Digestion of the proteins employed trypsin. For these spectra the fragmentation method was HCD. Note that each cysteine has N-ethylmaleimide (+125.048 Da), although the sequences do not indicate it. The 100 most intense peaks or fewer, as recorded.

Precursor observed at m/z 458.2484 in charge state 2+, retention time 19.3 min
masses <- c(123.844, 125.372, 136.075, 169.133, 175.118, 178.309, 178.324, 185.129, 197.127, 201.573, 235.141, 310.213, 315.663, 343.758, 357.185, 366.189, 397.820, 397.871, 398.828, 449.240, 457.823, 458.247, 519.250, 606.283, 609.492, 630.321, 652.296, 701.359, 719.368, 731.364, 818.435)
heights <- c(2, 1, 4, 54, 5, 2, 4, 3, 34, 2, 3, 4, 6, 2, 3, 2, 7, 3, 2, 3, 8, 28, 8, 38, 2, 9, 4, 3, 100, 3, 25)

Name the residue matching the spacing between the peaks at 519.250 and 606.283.
The residue mass of serine (S) is 87.032, which matches the gap of 87.033.

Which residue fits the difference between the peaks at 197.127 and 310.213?
The interval measures 113.086 and matches leucine or isoleucine (L/I), residue mass 113.084.

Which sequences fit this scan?
PVLSSQER
Probability: 99%
Could also be: none

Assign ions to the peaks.
175.12 (y1), 519.25 (y4), 606.28 (y5), 719.37 (y6), 818.44 (y7), 197.13 (b2), 310.21 (b3), 701.36 (y6-H2O), 169.13 (a2), 449.24 (precursor-H2O 2+), 458.25 (precursor 2+)

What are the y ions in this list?
y1, y4, y5, y6 and y7.